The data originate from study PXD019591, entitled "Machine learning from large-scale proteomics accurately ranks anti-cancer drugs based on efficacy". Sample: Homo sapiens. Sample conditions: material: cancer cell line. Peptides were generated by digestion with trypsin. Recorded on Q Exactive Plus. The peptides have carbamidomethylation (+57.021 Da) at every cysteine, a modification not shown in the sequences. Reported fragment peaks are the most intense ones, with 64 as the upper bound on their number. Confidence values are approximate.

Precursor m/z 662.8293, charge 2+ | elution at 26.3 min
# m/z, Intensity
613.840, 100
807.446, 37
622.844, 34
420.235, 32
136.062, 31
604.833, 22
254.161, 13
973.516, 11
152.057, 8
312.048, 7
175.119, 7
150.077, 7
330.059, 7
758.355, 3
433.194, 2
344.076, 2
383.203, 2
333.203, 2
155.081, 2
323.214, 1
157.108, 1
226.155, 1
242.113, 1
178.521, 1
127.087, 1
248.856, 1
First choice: RPPS(+79.97)PAPAAPGAR (80%)
Interpreted peaks: 613.840 (parent-H3PO4^2), 807.446 (y9), 420.235 (b4-H3PO4), 254.161 (b2), 973.516 (y11-H3PO4), 175.119 (y1), 383.203 (y4-NH3), 333.203 (b3-H2O), 155.081 (internal-PG), 323.214 (a3), 157.108 (y1-H2O), 127.087 (internal-PG-CO)